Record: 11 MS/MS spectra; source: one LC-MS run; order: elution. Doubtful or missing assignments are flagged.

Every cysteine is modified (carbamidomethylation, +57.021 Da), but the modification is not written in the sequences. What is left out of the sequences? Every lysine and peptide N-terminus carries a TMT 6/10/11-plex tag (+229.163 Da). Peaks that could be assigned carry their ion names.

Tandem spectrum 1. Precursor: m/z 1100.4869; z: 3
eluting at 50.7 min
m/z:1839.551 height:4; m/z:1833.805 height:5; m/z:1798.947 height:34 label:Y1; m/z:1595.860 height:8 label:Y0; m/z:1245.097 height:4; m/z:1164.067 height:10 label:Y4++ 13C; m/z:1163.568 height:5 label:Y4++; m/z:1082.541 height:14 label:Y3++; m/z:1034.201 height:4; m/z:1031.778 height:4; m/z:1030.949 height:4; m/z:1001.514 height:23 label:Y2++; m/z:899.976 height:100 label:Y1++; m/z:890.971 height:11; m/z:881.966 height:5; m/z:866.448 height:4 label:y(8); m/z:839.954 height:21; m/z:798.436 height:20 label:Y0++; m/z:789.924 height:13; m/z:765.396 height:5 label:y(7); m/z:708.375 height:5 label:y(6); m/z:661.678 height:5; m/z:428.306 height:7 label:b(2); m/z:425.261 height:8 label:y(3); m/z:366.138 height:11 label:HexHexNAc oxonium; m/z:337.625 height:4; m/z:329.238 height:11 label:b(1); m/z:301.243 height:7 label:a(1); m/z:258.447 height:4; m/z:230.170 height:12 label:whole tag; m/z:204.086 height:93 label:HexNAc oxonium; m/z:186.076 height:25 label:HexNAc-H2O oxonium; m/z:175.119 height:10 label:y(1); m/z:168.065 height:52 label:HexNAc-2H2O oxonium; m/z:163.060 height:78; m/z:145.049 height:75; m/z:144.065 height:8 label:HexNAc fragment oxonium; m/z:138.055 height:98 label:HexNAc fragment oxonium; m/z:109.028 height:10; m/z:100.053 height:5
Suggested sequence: VVN[+1702.5813]STTGPGEHLR isolated at M+1
Probability correct: 90%

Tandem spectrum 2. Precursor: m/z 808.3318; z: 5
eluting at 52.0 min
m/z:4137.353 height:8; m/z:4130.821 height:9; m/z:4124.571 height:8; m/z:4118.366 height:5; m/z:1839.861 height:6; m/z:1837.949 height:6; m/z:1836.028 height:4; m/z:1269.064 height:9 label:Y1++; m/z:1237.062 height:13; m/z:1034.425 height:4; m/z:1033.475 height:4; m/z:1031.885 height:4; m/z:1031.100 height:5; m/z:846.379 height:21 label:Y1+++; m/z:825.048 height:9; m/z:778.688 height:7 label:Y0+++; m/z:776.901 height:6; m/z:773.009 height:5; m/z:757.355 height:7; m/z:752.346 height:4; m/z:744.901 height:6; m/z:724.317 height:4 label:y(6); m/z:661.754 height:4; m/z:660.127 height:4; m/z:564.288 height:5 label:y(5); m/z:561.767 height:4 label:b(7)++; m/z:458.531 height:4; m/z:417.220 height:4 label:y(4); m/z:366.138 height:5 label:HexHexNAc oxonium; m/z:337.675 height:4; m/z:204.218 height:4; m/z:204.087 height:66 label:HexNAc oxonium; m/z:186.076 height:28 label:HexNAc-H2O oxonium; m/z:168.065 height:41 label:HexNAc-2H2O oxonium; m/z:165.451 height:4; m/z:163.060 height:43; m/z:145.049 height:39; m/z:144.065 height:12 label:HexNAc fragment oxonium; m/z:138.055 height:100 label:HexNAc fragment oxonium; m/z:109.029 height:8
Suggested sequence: RHEEGHM[+15.9949]LN[+1702.5813]CTCFGQGR isolated at M+1
Probability correct: 90%

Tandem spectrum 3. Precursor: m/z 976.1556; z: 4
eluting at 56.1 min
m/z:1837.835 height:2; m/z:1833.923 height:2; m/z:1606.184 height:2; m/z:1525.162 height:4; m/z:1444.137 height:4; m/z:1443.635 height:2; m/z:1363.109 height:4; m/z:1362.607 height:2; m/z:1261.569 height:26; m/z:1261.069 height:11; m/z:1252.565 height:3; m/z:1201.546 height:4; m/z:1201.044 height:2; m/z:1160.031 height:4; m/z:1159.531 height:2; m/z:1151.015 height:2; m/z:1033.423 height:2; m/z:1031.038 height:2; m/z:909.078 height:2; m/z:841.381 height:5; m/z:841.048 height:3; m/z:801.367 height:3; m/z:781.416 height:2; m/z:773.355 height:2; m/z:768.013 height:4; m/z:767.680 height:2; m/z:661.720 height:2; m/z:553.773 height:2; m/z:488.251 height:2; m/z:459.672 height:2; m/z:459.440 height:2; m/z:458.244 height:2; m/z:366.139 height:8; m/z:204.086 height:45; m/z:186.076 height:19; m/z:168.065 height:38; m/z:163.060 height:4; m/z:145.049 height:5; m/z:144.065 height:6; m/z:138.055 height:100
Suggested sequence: none found

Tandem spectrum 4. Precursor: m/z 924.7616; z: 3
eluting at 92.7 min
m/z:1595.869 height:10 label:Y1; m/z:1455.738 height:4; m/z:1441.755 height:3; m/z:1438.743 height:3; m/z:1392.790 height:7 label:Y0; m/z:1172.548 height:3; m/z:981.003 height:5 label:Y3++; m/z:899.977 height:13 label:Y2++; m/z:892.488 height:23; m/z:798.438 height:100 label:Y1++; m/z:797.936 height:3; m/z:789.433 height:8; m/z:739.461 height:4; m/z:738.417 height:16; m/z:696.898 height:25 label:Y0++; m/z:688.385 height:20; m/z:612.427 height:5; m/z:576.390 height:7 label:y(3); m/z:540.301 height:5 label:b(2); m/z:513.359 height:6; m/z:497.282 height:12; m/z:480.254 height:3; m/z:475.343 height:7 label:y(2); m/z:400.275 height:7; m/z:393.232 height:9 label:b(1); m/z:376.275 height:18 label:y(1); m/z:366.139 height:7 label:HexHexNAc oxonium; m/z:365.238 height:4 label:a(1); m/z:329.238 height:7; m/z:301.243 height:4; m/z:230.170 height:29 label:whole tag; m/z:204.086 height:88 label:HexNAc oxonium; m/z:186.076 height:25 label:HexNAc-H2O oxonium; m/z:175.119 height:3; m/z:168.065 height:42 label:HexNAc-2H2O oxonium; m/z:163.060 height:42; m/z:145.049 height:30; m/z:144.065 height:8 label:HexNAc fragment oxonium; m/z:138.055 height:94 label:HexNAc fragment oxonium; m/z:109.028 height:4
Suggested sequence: YFN[+1378.4757]YTVK isolated at M+1
Probability correct: 90%

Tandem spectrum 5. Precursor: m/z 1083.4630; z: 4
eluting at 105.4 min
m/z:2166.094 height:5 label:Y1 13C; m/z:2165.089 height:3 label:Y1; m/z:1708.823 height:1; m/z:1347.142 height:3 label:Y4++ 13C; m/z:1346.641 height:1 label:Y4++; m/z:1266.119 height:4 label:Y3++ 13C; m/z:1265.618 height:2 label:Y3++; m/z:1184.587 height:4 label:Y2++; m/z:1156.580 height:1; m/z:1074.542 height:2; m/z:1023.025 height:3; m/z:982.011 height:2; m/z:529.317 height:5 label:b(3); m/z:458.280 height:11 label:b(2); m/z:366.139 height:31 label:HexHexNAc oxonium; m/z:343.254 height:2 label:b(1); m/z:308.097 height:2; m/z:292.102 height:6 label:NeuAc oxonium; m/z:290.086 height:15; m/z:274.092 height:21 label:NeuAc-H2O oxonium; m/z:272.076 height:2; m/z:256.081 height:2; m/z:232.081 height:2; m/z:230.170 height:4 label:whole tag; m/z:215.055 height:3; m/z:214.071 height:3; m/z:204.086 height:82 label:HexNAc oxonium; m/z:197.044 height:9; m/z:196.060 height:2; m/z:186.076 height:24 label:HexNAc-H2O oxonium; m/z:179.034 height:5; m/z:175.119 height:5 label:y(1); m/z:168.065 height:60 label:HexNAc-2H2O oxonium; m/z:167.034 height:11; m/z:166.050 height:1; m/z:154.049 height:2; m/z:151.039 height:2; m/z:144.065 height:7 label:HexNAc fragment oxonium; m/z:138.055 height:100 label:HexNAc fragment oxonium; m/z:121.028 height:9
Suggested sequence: LDAPTNLQFVNETDR with an N-glycan of about 2368 Da, composition not settled, taking the precursor as the M+1 isotope peak
Probability correct: 90%

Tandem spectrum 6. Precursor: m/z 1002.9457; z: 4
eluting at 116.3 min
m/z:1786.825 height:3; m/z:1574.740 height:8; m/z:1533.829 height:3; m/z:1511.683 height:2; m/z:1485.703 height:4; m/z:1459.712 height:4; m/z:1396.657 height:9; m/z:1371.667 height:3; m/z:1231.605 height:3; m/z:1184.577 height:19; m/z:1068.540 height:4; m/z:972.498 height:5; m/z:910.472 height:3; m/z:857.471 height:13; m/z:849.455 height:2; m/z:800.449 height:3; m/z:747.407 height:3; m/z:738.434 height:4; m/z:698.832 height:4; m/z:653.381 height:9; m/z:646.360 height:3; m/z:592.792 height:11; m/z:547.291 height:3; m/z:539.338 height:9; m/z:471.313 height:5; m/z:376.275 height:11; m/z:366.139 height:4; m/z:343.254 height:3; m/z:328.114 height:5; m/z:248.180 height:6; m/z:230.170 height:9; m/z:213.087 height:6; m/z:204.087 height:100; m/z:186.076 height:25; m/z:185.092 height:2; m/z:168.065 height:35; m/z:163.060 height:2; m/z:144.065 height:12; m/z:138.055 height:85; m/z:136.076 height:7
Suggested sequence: no peptide assigned

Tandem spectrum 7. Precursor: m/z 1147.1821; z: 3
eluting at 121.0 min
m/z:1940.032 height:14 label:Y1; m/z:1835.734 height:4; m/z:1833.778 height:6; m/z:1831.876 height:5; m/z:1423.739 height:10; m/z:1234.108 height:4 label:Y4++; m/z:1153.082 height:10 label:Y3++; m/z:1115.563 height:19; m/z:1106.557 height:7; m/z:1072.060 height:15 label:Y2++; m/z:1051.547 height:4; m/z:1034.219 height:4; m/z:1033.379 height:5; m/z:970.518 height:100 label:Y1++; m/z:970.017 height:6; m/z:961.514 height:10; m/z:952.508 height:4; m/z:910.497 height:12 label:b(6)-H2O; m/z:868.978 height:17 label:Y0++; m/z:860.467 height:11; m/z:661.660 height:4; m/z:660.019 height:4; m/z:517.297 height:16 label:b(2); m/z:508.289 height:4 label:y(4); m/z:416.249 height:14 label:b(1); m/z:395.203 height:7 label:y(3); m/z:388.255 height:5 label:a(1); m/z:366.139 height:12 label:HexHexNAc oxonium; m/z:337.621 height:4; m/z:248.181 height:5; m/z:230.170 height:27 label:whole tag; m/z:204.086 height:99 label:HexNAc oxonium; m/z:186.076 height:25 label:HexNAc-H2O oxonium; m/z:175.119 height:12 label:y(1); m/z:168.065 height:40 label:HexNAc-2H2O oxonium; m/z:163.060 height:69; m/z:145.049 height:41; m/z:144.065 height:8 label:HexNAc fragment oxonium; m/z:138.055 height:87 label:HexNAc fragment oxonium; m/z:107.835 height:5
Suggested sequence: WTPLN[+1702.5813]SSTIIGYR
Probability correct: 90%

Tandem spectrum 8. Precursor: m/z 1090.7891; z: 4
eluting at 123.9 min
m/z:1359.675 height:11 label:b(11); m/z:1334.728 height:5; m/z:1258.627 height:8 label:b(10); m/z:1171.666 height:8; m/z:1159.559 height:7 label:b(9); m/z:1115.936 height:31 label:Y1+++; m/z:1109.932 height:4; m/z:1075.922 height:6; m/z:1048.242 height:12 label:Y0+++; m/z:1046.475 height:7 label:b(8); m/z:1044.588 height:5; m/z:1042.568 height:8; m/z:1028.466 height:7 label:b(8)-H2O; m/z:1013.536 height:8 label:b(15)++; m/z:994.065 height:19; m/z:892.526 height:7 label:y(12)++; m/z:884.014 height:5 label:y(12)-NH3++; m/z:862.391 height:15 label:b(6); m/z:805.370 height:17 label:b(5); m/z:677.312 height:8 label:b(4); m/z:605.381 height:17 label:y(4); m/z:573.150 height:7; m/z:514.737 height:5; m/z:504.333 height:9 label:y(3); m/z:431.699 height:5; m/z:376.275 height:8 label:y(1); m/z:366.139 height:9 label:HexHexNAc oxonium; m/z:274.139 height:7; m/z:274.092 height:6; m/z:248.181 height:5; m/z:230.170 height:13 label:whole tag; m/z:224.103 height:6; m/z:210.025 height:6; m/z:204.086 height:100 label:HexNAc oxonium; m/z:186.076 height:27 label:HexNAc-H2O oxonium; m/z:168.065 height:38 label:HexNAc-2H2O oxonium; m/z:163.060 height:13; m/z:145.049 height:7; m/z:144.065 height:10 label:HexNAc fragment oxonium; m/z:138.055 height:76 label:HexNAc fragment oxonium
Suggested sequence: GTCEQGPSIVTPPKDIWNVTGAK with an N-glycan of about 1216 Da, composition not settled, taking the precursor as the M+1 isotope peak
Probability correct: 90%

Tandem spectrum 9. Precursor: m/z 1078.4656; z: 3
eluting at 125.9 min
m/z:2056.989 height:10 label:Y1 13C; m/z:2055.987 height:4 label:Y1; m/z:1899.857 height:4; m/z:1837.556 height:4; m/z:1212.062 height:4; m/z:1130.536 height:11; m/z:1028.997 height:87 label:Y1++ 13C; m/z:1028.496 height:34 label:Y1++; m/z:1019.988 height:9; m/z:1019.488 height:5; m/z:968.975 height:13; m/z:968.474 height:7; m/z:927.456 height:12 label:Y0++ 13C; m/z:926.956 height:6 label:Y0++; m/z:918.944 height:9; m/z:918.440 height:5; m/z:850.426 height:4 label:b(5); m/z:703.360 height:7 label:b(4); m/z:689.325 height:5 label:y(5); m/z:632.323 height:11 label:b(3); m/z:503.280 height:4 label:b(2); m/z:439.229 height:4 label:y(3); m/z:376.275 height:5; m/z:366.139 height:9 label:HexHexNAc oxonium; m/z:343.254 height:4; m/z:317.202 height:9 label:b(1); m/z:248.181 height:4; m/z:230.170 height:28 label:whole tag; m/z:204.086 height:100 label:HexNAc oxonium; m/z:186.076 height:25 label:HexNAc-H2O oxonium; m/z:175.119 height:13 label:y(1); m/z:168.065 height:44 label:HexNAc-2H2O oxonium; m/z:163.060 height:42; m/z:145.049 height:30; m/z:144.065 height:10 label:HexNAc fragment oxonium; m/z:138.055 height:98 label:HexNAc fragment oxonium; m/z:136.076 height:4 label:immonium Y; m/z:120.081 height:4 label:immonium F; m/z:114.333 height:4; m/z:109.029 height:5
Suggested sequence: SWEAFSN[+1378.4757]LSYYTR isolated at M+2
Probability correct: 90%

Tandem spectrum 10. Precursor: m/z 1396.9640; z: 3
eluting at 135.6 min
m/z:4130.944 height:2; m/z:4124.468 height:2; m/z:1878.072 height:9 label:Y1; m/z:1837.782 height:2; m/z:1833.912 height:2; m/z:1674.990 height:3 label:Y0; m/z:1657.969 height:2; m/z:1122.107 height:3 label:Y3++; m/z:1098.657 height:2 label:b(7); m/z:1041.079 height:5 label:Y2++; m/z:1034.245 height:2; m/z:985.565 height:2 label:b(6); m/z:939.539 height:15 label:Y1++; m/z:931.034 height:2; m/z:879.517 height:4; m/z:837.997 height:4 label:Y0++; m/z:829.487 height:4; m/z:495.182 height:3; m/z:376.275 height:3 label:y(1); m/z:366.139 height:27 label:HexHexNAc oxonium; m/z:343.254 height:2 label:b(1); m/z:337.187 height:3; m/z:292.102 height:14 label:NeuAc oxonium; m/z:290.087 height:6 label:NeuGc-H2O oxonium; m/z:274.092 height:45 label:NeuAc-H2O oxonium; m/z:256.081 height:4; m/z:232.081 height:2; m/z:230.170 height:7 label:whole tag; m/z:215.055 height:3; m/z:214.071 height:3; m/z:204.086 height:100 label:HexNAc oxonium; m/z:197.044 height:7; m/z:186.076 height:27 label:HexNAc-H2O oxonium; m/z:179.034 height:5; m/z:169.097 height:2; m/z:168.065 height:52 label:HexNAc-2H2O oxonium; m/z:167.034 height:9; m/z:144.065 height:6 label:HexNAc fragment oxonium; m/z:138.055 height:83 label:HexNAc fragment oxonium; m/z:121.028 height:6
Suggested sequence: LTINQWISN[+2511.8628]K isolated at M+2
Probability correct: 90%

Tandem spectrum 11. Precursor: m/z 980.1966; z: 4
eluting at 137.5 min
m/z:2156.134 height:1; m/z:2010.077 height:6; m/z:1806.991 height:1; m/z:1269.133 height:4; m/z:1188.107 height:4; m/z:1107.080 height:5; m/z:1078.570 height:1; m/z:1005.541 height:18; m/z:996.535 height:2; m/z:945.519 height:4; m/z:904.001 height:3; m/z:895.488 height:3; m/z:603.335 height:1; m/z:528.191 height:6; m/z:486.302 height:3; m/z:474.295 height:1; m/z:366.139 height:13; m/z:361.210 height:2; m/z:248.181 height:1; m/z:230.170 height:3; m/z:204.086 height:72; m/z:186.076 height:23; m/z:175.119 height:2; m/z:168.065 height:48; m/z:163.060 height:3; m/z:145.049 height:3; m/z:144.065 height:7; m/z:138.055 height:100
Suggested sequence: no reliable match

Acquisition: This one is from Mus musculus. Sample details: material: primary lung fibroblasts; tmt channels: control, hypoosmotic, hyperosmotic, low temperature, high temperature (duplicates) mixed in one run. The digest was prepared with trypsin. Mass spectrometer Q Exactive, fragmentation HCD.